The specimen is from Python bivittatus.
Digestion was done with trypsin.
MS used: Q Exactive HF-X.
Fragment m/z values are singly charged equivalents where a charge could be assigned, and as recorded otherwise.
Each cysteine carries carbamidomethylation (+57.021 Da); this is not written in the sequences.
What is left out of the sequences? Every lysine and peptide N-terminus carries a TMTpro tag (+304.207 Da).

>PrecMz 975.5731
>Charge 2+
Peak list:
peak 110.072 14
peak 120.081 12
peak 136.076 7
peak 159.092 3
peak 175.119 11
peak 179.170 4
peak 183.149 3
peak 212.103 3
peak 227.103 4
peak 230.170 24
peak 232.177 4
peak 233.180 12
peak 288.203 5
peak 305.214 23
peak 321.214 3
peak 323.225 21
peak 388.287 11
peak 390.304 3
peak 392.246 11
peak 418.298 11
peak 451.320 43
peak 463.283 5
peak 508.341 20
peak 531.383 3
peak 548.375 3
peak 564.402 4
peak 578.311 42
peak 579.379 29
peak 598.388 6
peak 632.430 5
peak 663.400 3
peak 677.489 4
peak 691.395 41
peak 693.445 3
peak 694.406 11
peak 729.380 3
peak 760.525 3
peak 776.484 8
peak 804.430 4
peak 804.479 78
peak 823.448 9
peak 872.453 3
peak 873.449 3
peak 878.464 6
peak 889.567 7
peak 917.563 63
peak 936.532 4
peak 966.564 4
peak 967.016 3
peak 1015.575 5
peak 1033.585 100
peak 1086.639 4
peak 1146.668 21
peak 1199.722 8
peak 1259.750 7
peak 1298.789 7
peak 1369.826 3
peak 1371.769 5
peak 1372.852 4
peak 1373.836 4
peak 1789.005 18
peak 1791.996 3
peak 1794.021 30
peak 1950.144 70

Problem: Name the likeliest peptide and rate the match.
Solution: SADLLLPLEDAGK
ID confidence: almost certain, 99%

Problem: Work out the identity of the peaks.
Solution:
ion	m/z
cleaved tag	305.214
b1	392.246
y1	451.320
b2	463.283
y2	508.341
b3	578.311
y3	579.379
a4	663.400
b4	691.395
y4	694.406
a5	776.484
b5	804.479
y5	823.448
a6	889.567
b6	917.563
y6	936.532
parent-18^2	966.564
y7-18	1015.575
y7	1033.585
y8	1146.668
y9	1259.750
b10	1371.769
parent	1950.144

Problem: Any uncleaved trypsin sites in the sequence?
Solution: No site was missed.

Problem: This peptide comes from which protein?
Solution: Ankyrin repeat and SAM domain-containing protein 1A isoform X1 (ANKS1A, A0A9F5IM22), residues 898 to 910.

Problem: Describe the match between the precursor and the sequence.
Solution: The error is -0.7 ppm relative to the theoretical m/z of 975.5738.